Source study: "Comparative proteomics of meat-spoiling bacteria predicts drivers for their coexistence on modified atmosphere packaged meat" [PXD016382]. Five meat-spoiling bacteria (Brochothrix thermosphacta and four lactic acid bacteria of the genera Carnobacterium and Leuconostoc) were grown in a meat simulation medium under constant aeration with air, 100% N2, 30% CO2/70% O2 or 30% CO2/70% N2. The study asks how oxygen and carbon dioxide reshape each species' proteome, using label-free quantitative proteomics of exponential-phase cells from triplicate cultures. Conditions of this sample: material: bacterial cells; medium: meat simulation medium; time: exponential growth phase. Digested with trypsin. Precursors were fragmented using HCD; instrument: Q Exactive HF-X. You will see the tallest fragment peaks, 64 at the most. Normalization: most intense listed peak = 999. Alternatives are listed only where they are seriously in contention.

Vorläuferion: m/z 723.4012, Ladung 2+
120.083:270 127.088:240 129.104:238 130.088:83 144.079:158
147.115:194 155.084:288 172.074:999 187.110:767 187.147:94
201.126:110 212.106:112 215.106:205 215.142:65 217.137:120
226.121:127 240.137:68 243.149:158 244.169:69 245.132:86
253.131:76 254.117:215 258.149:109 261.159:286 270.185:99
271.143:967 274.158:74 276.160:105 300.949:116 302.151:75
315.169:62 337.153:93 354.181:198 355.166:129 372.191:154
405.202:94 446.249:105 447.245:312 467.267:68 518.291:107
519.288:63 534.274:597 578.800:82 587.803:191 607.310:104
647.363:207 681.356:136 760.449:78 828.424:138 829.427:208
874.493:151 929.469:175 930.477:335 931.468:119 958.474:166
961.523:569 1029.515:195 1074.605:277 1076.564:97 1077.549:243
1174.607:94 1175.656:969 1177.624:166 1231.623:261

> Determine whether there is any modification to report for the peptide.
No, none to report.

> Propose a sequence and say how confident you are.
NGVTLSNLLSWNK, probability 99%

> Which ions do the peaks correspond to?
129.104 is y1-H2O, 130.088 is y1-NH3, 144.079 is a2, 147.115 is y1, 172.074 is b2, 187.147 is internal-TL-CO, 201.126 is internal-VT, 215.142 is internal-TL, 240.137 is internal-GVT-H2O, 243.149 is a3, 253.131 is b3-H2O, 254.117 is b3-NH3, 258.149 is internal-GVT, 261.159 is y2, 271.143 is b3, 315.169 is internal-LSN, 354.181 is b4-H2O, 355.166 is b4-NH3, 372.191 is b4, 447.245 is y3, 467.267 is b5-H2O, 534.274 is y4, 647.363 is y5, 760.449 is y6, 874.493 is y7, 961.523 is y8, 1074.605 is y9, 1175.656 is y10

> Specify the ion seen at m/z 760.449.
m/z 760.449: y6, the last 6 residues (LLSWNK), charge 1+.

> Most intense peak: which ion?
It is b2 at m/z 172.074: the first 2 residues (NG), charge 1+.